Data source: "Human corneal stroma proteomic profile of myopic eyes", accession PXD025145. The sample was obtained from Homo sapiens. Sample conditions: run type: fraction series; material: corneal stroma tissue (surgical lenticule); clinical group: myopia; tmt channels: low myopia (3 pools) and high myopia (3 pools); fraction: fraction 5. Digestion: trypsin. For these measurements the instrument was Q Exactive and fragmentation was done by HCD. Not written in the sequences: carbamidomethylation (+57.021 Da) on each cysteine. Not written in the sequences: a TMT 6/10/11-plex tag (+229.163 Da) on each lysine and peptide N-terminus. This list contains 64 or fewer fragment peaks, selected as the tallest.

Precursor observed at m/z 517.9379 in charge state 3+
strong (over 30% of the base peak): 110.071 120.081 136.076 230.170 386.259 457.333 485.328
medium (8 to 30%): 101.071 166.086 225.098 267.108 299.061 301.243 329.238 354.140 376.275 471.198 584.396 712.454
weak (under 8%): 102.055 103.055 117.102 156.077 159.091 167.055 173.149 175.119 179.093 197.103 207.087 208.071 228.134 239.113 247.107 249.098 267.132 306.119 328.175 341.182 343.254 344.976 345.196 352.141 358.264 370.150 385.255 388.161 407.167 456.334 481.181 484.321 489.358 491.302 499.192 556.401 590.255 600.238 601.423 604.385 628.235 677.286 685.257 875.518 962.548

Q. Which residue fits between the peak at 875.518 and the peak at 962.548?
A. gap=87.030; residue=serine (S); residue mass=87.032

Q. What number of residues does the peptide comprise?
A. It has 12 residues.

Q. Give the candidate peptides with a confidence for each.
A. VGVVQYSHEGTF
Certainty: almost certain, 99%

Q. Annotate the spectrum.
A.
* 166.086 = y1
* 267.132 = y2
* 590.255 = y5
* 677.286 = y6
* 329.238 = b1
* 386.259 = b2
* 485.328 = b3
* 584.396 = b4
* 712.454 = b5
* 875.518 = b6
* 962.548 = b7
* 301.243 = a1
* 358.264 = a2
* 457.333 = a3
* 556.401 = a4
* 197.103 = int. SH-CO
* 207.087 = int. SH-H2O
* 225.098 = int. SH
* 228.134 = int. VQ
* 239.113 = int. HE-CO
* 249.098 = int. HE-H2O
* 267.108 = int. HE
* 354.140 = int. SHE
* 370.150 = int. YSH-H2O
* 388.161 = int. YSH
* 101.071 = Imm-Q
* 102.055 = Imm-E
* 110.071 = Imm-H
* 120.081 = Imm-F
* 136.076 = Imm-Y
* 230.170 = whole tag

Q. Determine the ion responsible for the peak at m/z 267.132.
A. Peak m/z 267.132 -> y2: the last 2 residues (TF), charge 1+.

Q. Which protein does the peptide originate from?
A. Collagen alpha-2(VI) chain (COL6A2, P12110), residues 660 to 671.

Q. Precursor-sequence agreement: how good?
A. The m/z should be 517.9383 in theory, so the error is -0.9 ppm.

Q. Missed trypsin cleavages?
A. It has none.